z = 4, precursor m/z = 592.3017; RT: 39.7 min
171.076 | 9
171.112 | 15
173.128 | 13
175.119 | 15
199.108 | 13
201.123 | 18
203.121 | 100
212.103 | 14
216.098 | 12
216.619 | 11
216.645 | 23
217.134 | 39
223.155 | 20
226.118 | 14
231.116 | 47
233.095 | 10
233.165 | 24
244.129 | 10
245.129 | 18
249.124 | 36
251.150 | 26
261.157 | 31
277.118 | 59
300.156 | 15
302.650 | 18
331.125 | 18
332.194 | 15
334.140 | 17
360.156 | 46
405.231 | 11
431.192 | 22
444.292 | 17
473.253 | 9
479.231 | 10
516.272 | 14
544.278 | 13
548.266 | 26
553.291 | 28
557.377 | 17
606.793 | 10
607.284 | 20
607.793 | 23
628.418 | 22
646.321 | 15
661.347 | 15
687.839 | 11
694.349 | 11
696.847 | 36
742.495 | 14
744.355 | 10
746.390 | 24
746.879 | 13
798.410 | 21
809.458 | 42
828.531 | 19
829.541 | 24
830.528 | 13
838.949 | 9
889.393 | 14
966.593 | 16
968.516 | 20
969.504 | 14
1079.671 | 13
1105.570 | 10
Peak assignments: a2 at 203.121, b2 at 231.116, y2-NH3 at 244.129, y2 at 261.157, internal-DAL at 300.156, y3 at 332.194, internal-FDA at 334.140, internal-PFD at 360.156, internal-PFDA at 431.192, y10-H2O²⁺ at 544.278, y5 at 548.266, y10²⁺ at 553.291, y12²⁺ at 646.321, y6 at 661.347, y13-H2O²⁺ at 687.839, y13²⁺ at 696.847, y14²⁺ at 746.390, y7 at 798.410, y9 at 968.516, y18²⁺ at 969.504, y10 at 1105.570
Best hit: VMTPFDALVTADHGIHLSEANK
Certainty: very high
Modified residues: none
Chemical formula: C104H164N28O33S
Precursor error: +1.7 ppm
Explained intensity: 41%
Backbone bonds with an ion: 12 of 21
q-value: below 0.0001
Protein: Inosine-5'-monophosphate dehydrogenase (EmuJ_000120200, A0A087VYN7)
Position in protein: 171-192
Species: Echinococcus multilocularis
Observed mass: 2365.178 Da
Order not shown by the fragments: V1-M2, T3-P4, F5-L8, A11-D12, G14-I15, S18-E19, N21-K22
Probably mixed in: SGADIHILHSLALLGVR (3+), giving y1 at 175.119, b3 at 216.098, b4 at 331.125, y4 at 444.292, y5 at 557.377, y6 at 628.418, b7 at 694.349, y8 at 828.531

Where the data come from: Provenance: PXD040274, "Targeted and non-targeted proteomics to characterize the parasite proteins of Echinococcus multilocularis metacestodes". Sample: Echinococcus multilocularis. The study characterises the proteome of in vitro grown Echinococcus multilocularis metacestodes, comparing vesicle tissue, vesicle fluid and conditioned culture medium, plus vesicle fluid from infected mice, and uses targeted proteomics to follow uptake of HA-tagged antigen B subunits. Recorded for this sample: material: metacestode vesicle tissue; method: nanoLC C18, Q Exactive, data-dependent label-free. Digested with trypsin. Fragmentation | HCD.